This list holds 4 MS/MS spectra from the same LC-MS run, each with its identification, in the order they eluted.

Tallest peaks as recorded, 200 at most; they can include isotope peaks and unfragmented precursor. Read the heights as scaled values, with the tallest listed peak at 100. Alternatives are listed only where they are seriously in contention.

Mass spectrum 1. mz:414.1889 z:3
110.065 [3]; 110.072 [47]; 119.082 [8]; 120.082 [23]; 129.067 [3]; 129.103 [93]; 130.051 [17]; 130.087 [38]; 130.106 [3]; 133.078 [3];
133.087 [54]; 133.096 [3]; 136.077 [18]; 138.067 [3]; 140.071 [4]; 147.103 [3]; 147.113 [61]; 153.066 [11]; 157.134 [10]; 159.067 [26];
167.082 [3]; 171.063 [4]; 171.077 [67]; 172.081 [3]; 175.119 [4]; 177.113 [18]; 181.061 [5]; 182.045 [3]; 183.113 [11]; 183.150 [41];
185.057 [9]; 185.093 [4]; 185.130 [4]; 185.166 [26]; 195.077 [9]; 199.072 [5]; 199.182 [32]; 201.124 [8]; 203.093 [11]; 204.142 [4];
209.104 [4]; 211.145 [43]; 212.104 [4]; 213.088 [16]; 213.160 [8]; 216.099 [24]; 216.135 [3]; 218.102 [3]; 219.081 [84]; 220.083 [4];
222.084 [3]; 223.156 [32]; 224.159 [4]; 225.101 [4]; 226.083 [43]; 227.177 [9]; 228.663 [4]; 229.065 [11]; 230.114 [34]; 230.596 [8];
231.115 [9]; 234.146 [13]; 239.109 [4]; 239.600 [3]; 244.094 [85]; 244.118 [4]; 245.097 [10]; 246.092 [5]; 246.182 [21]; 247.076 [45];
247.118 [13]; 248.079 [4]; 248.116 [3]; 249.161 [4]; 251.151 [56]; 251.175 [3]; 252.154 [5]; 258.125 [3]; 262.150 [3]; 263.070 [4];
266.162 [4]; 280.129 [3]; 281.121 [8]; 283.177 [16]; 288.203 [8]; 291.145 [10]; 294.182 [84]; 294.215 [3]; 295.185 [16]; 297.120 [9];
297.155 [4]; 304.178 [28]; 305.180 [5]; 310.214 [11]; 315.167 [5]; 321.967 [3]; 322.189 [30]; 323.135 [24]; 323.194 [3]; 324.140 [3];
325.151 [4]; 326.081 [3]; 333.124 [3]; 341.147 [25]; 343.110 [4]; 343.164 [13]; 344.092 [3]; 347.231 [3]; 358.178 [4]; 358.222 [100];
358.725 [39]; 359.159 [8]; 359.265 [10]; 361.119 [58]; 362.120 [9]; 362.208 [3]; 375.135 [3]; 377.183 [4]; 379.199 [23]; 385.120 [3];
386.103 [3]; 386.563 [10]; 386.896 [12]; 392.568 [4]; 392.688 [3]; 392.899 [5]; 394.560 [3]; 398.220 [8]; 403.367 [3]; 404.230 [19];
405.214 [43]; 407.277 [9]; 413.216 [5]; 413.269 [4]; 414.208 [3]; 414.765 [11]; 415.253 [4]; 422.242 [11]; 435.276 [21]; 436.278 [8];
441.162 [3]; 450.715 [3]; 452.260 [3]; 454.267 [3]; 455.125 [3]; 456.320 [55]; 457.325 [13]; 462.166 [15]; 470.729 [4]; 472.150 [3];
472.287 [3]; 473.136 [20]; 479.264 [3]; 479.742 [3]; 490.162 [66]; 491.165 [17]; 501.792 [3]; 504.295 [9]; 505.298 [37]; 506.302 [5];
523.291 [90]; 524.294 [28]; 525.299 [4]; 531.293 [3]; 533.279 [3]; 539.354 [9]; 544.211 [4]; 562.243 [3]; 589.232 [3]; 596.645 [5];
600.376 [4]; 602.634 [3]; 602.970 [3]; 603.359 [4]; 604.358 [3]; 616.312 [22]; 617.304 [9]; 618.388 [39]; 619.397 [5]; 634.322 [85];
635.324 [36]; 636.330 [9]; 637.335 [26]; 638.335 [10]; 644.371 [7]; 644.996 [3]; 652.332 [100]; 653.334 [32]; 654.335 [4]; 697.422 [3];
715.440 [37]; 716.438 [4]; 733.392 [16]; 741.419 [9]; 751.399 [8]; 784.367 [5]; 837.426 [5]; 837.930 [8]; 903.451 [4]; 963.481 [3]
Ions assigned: [(652.332, "y5"), (129.103, "y1-H2O"), (523.291, "y4"), (634.322, "y5-H2O"), (294.182, "y2"), (219.081, "a2"), (490.162, "b4"), (147.113, "y1"), (361.119, "b3"), (247.076, "b2"), (405.214, "y3-NH3"), (130.087, "y1-NH3"), (635.324, "y5-H2O 13C"), (653.334, "y5 13C"), (524.294, "y4 13C"), (341.147, "int ETQ-H2O"), (120.082, "Imm-F"), (473.136, "b4-NH3"), (404.230, "y3-H2O"), (491.165, "b4 13C"), (295.185, "y2 13C"), (733.392, "y6-H2O"), (462.166, "a4"), (343.164, "int NEV"), (229.065, "b2-H2O"), (422.242, "y3"), (636.330, "y5-H2O 13C2"), (362.120, "b3 13C"), (359.159, "int ETQ"), (751.399, "y6"), (377.183, "int TQF"), (343.110, "b3-H2O"), (654.335, "y5 13C2"), (248.079, "b2 13C"), (220.083, "a2 13C"), (525.299, "y4 13C2"), (325.151, "int NEV-H2O"), (344.092, "b3-NH3"), (333.124, "a3"), (130.106, "y1-H2O 13C"), (589.232, "b5"), (262.150, "y4^2"), (472.150, "b4-H2O"), (375.135, "int MNE")]
Call: DMNEVETQFK
Estimated probability: 99%

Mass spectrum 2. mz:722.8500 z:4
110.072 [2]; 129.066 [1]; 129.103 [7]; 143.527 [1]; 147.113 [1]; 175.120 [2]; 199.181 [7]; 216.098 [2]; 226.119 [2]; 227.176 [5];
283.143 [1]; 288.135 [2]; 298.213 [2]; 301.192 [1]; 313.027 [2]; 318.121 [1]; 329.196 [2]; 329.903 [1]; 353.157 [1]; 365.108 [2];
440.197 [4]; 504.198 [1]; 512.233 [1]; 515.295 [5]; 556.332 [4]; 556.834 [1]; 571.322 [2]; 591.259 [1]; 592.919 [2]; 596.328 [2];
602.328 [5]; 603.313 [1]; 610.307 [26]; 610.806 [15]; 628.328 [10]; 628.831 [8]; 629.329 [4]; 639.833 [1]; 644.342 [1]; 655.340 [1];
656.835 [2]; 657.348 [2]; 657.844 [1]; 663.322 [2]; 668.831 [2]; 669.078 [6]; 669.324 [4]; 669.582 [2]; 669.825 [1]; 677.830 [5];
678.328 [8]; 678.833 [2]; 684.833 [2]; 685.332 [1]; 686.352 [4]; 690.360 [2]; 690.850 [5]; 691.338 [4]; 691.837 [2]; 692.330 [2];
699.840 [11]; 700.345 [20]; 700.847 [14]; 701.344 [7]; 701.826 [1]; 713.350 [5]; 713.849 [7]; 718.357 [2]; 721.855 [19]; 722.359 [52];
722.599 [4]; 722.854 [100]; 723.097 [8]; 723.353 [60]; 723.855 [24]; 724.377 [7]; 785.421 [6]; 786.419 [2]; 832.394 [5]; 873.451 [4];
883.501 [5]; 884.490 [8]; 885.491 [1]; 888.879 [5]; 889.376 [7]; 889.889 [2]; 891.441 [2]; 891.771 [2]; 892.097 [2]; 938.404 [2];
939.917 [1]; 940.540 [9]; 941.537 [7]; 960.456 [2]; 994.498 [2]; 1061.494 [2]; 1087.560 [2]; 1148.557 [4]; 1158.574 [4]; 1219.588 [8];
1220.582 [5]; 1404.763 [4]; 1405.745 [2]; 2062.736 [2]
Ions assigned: [(722.854, "parent^4"), (628.328, "y13^2"), (628.831, "y13^2 13C"), (713.849, "y15-NH3^2"), (602.328, "y6"), (713.350, "y15-H2O^2"), (883.501, "y9"), (629.329, "y13^2 13C2"), (1087.560, "y11"), (656.835, "y14^2"), (596.328, "y13-CH4SO^2"), (718.357, "parent-H2O^4"), (175.120, "y1")]
Call: MGLERMGANSLERMGPAM(ox)GPALGAGIER
Estimated probability: 90%

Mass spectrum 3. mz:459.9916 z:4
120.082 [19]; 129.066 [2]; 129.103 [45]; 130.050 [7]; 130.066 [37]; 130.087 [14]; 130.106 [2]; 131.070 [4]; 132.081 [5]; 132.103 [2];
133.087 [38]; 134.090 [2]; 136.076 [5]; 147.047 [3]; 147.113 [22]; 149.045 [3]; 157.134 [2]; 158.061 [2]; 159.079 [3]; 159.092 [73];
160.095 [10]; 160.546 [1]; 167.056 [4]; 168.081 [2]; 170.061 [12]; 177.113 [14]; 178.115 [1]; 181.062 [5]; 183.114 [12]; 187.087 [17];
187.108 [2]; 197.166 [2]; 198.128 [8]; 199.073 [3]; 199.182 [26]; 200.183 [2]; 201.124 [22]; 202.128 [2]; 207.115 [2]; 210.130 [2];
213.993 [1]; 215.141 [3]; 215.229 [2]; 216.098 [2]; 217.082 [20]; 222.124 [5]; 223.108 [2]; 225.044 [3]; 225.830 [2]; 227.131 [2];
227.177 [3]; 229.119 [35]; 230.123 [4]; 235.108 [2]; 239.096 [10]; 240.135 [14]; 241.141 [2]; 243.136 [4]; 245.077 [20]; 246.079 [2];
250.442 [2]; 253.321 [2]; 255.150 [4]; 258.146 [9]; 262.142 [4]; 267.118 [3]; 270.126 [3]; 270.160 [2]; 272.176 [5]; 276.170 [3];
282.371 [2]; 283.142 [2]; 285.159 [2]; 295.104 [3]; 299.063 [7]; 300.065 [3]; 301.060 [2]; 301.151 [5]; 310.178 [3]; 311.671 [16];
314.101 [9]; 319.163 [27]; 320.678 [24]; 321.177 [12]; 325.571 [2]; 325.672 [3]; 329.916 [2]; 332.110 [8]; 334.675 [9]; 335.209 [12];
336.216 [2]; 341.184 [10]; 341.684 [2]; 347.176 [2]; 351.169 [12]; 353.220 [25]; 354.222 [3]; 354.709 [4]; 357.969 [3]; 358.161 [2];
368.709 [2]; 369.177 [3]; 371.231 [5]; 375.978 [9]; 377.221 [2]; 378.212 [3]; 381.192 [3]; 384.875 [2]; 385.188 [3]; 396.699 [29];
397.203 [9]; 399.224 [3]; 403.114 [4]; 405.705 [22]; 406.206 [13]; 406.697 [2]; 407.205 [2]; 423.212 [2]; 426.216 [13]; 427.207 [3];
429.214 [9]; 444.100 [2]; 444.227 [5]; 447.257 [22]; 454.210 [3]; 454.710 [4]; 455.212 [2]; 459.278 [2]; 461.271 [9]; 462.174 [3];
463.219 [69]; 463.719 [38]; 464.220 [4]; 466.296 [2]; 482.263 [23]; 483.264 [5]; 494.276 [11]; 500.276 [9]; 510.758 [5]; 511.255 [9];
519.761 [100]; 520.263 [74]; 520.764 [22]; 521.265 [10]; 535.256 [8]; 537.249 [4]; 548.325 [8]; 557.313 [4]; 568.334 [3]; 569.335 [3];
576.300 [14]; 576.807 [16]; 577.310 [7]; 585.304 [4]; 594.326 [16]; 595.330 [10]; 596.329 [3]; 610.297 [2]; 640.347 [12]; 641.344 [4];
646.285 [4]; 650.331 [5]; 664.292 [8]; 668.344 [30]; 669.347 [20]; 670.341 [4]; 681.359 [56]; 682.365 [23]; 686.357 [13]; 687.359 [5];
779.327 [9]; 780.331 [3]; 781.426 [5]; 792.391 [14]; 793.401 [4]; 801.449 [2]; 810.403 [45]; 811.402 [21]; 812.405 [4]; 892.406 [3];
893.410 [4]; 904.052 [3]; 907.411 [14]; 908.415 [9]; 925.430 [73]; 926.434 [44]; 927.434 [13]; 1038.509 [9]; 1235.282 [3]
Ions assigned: [(519.761, "y9^2"), (520.263, "y9^2 13C"), (159.092, "Imm-W"), (925.430, "y8"), (463.219, "y8^2"), (681.359, "y6"), (810.403, "y7"), (129.103, "y1-H2O"), (926.434, "y8 13C"), (463.719, "y8^2 13C"), (229.119, "int LD"), (668.344, "b5-H2O"), (396.699, "y7-H2O^2"), (319.163, "y3"), (199.182, "int LL-CO"), (353.220, "b3-H2O"), (482.263, "b4-H2O"), (682.365, "y6 13C"), (147.113, "y1"), (520.764, "y9^2 13C2"), (405.705, "y7^2"), (447.257, "y4"), (201.124, "int LD-CO"), (811.402, "y7 13C"), (669.347, "b5-H2O 13C"), (217.082, "int ES"), (245.077, "int DE"), (120.082, "Imm-F"), (594.326, "y5"), (576.807, "y10^2 13C"), (792.391, "y7-H2O"), (240.135, "b2-H2O"), (177.113, "b3-H2O^2"), (576.300, "y10^2"), (130.087, "y1-NH3"), (907.411, "y8-H2O"), (686.357, "b5"), (927.434, "y8 13C2"), (406.206, "y7^2 13C"), (595.330, "y5 13C"), (521.265, "y9^2 13C3"), (160.095, "Imm-W 13C"), (341.184, "y6^2"), (397.203, "y7-H2O^2 13C"), (258.146, "b2"), (429.214, "int LQ(deam)W"), (1038.509, "y9"), (334.675, "b5-H2O^2"), (908.415, "y8-H2O 13C"), (314.101, "int DES-H2O"), (500.276, "b4"), (332.110, "int DES"), (577.310, "y10^2 13C2"), (301.151, "y3-H2O"), (371.231, "b3"), (687.359, "b5 13C"), (483.264, "b4-H2O 13C"), (781.426, "b6-H2O"), (510.758, "y9-H2O^2"), (557.313, "int KLQ(deam)W"), (454.710, "y8-NH3^2"), (243.136, "int LQ(deam)"), (464.220, "y8^2 13C2"), (793.401, "y7-H2O 13C"), (230.123, "int LD 13C"), (812.405, "y7 13C2"), (262.142, "y2"), (199.073, "int ES-H2O"), (276.170, "int FK"), (227.177, "int LL"), (354.222, "b3-H2O 13C"), (215.141, "int LQ(deam)-CO"), (454.210, "y8-H2O^2"), (596.329, "y5 13C2"), (341.684, "y6^2 13C"), (455.212, "y8-NH3^2 13C"), (358.161, "int LDE"), (207.115, "int SF-CO"), (246.079, "int DE 13C"), (241.141, "b2-H2O 13C"), (202.128, "int LD-CO 13C"), (200.183, "int LL-CO 13C"), (235.108, "int SF")]
Call: EKLQ(deam)WLLDESFKGDK
Estimated probability: 99%

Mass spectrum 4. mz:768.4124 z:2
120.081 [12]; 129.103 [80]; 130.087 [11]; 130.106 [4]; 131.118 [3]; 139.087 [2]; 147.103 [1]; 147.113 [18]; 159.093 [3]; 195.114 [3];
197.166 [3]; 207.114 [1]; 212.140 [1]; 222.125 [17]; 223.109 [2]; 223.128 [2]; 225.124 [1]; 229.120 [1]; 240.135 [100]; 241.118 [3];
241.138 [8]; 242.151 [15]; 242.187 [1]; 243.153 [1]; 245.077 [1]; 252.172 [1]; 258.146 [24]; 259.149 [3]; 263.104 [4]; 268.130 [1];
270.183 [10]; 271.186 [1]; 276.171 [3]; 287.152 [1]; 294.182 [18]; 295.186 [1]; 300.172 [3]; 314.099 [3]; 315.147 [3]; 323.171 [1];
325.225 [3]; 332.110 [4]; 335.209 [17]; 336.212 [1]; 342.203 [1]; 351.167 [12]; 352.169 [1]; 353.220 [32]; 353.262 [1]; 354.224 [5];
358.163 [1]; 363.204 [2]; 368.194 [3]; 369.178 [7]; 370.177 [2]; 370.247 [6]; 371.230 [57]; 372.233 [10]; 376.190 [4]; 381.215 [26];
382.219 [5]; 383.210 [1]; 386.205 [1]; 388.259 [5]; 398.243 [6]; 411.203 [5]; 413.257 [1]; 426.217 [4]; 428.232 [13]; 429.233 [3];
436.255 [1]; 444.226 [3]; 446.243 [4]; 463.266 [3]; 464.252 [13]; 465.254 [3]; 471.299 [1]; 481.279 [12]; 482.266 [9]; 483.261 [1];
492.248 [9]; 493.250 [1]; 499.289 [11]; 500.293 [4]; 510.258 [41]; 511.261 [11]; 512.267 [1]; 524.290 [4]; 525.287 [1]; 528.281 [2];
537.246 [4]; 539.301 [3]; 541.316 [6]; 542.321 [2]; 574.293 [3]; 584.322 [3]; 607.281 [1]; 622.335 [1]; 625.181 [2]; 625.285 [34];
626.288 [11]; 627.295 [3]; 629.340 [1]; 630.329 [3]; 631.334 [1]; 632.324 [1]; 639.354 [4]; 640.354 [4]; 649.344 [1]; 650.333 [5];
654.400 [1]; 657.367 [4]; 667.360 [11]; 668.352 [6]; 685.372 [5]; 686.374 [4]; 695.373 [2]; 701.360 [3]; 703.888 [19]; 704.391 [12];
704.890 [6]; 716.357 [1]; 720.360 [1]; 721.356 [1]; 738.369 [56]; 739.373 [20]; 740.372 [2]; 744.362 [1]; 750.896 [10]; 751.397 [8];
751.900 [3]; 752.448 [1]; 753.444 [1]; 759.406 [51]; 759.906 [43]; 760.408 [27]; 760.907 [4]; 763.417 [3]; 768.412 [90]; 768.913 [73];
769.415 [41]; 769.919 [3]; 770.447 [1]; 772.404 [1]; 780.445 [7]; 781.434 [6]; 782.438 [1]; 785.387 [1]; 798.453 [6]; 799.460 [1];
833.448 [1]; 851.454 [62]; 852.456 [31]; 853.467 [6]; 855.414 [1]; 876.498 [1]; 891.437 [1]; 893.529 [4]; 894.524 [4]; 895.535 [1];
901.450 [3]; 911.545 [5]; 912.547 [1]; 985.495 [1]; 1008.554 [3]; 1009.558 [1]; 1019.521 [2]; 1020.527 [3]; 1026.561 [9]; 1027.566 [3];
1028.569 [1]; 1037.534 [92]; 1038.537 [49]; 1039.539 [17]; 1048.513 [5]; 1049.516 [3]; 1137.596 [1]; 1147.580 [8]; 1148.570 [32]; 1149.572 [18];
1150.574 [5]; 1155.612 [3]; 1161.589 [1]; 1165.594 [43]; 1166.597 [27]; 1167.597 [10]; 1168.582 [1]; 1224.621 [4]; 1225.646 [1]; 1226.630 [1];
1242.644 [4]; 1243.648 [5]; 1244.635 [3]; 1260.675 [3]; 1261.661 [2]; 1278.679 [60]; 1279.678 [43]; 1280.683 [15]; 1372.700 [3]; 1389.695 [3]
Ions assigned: [(240.135, "b2-H2O"), (1037.534, "y8"), (768.412, "parent^2"), (129.103, "y1-H2O"), (768.913, "parent^2 13C"), (851.454, "y7"), (1278.679, "y10"), (371.230, "b3"), (738.369, "y6"), (759.406, "parent-H2O^2"), (1038.537, "y8 13C"), (1279.678, "y10 13C"), (1165.594, "y9"), (759.906, "parent-H2O^2 13C"), (769.415, "parent^2 13C2"), (510.258, "y4"), (625.285, "y5"), (353.220, "b3-H2O"), (1148.570, "y9-NH3"), (852.456, "y7 13C"), (1166.597, "y9 13C"), (760.408, "parent-H2O^2 13C2"), (381.215, "y3"), (258.146, "b2"), (739.373, "y6 13C"), (703.888, "y11^2"), (1149.572, "y9-NH3 13C"), (294.182, "y2"), (147.113, "y1"), (1039.539, "y8 13C2"), (242.151, "int LQ"), (1280.683, "y10 13C2"), (428.232, "int LQW"), (481.279, "b4-H2O"), (120.081, "Imm-F"), (704.391, "y11^2 13C"), (499.289, "b4"), (130.087, "y1-NH3"), (626.288, "y5 13C"), (511.261, "y4 13C"), (667.360, "b5-H2O"), (372.233, "b3 13C"), (1167.597, "y9 13C2"), (492.248, "y4-H2O"), (482.266, "b4-NH3"), (1026.561, "b8"), (241.138, "b2-H2O 13C"), (1147.580, "y9-H2O"), (780.445, "b6-H2O"), (704.890, "y11^2 13C2"), (798.453, "b6"), (853.467, "y7 13C2"), (541.316, "int LQWL"), (370.247, "int KLQ"), (781.434, "b6-NH3"), (382.219, "y3 13C"), (354.224, "b3-H2O 13C"), (1243.648, "b10 13C"), (1150.574, "y9-NH3 13C2"), (911.545, "b7"), (685.372, "b5"), (1242.644, "b10"), (130.106, "y1-H2O 13C"), (893.529, "b7-H2O"), (500.293, "b4 13C"), (760.907, "parent-H2O^2 13C3"), (332.110, "int DES"), (686.374, "b5 13C"), (1224.621, "b10-H2O"), (259.149, "b2 13C"), (276.171, "y2-H2O"), (574.293, "y9-H2O^2"), (315.147, "int QW"), (1008.554, "b8-H2O"), (1027.566, "b8 13C"), (300.172, "int WL"), (314.099, "int DES-H2O"), (159.093, "Imm-W"), (1260.675, "y10-H2O"), (627.295, "y5 13C2"), (241.118, "b2-NH3"), (429.233, "int LQW 13C"), (769.919, "parent^2 13C3"), (1155.612, "b9"), (542.321, "int LQWL 13C"), (1261.661, "y10-NH3"), (740.372, "y6 13C2"), (1019.521, "y8-H2O"), (695.373, "y11-NH3^2"), (528.281, "int WLLD"), (363.204, "y3-H2O"), (358.163, "int LDE"), (287.152, "int QW-CO"), (799.460, "b6 13C"), (1028.569, "b8 13C2"), (720.360, "y6-H2O"), (833.448, "y7-H2O"), (512.267, "y4 13C2"), (782.438, "b6-NH3 13C"), (493.250, "y4-H2O 13C"), (912.547, "b7 13C"), (245.077, "int DE"), (229.120, "int LD"), (295.186, "y2 13C"), (413.257, "int WLL"), (243.153, "int LQ 13C"), (342.203, "int LLD"), (242.187, "int KL"), (1009.558, "b8-H2O 13C"), (1137.596, "b9-H2O")]
Call: EKLQWLLDESFK
Estimated probability: 99%

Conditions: The material is from Homo sapiens. Cleavage enzyme: trypsin. Ion dissociation was performed by HCD.